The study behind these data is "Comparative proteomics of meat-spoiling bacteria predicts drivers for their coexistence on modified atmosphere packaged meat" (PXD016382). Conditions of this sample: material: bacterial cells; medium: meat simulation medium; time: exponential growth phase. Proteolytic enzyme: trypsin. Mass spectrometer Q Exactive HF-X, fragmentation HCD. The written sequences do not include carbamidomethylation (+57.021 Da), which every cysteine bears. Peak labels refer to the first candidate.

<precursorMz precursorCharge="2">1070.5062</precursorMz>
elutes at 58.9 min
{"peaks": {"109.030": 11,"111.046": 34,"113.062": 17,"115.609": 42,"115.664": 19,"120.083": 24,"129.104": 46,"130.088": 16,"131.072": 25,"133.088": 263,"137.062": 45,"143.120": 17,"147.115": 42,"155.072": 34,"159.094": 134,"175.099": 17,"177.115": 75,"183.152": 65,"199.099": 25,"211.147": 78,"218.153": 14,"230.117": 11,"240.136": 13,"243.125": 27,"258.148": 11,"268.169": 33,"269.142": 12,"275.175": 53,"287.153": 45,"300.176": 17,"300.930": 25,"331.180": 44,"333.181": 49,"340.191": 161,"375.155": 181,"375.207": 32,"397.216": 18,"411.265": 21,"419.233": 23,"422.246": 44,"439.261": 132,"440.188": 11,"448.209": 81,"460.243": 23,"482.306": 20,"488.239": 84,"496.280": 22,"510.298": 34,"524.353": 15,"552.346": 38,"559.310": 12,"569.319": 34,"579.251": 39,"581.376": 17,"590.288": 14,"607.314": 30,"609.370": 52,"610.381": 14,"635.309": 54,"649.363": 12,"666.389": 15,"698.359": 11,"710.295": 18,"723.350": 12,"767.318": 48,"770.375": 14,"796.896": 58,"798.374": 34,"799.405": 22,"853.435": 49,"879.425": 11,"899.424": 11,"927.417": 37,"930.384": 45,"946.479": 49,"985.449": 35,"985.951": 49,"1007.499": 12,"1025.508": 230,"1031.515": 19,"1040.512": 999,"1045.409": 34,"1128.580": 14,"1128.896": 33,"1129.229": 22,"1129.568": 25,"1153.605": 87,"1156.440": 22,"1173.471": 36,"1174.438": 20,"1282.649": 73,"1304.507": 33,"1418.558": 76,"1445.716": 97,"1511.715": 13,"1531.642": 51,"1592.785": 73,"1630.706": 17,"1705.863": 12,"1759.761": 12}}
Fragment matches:
| m/z | ion |
|---|---|
| 129.104 | y1-H2O |
| 130.088 | y1-NH3 |
| 143.120 | a2 |
| 147.115 | y1 |
| 258.148 | y2-H2O |
| 268.169 | b3 |
| 333.181 | y3 |
| 448.209 | y4 |
| 482.306 | a5 |
| 510.298 | b5 |
| 579.251 | y5 |
| 581.376 | a6 |
| 609.370 | b6 |
| 710.295 | y6 |
| 767.318 | y7 |
| 930.384 | y8 |
| 985.449 | y17^2 |
| 985.951 | y17^2 M+1 |
| 1045.409 | y9 |
| 1156.440 | y10-NH3 |
| 1173.471 | y10 |
| 1304.507 | y11 |
| 1418.558 | y12 |
| 1531.642 | y13 |
| 1630.706 | y14 |
| 1759.761 | y15 |
Call: GIPLEVINMQDYGMMN[Deamidated]GEK
Estimated probability: 99%
Theoretical neutral mass: 2138.9686 Da
Error: +13.6 ppm
Share of listed intensity explained: 18%
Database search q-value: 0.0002
Observed mass: 2138.998 Da
Stretches of unproven order: G1-I2, G17-E18